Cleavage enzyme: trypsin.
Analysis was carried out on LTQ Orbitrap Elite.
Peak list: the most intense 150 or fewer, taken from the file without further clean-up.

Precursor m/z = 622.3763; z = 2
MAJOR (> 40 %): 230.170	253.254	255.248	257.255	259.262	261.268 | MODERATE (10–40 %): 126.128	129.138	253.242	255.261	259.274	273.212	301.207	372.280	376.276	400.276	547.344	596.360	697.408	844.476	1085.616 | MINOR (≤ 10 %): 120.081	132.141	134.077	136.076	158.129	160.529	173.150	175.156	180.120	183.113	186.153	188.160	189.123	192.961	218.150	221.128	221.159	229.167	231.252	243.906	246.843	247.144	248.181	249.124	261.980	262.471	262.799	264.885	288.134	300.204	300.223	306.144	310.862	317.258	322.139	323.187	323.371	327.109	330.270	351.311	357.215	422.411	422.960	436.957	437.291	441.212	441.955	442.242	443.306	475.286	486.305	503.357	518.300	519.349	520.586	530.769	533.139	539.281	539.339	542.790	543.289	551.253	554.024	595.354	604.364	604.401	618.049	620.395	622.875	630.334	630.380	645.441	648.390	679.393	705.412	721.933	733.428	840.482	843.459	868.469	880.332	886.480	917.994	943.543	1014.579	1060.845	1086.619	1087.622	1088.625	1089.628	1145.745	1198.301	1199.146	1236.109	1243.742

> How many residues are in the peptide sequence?
Length: 7 residues.

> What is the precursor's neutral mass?
1242.738 Da, calculated as (m/z − 1.00728) × 2.

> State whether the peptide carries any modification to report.
Affirmative: a TMT 6/10/11-plex tag on the N-terminus and a TMT 6/10/11-plex tag on K7.

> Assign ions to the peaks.
y1 +K(+229.16) (376.28), y2 +Y (539.34), y3 +G (596.36), y4 +T (697.41), y5 +F (844.48), y6 +V (943.54), b1 +(+229.16)-A (301.21), b2 +V (400.28), b3 +F (547.34), b4 +T (648.39), b5 +G (705.41), b6 +Y (868.47), y4-H2O (679.39), b4-H2O (630.38), a1 (273.21), a2 (372.28), a3 (519.35), a4 (620.40), a6 (840.48), p (1243.74), internal FTG-H2O (288.13), internal FTG (306.14), internal TGY (322.14), F immonium (120.08), Y immonium (136.08), tag ion (230.17), tag reporter (126.13), tag reporter (129.14)

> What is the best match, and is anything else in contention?
(+229.16)-AVFTGYK(+229.16)
Confidence: 99%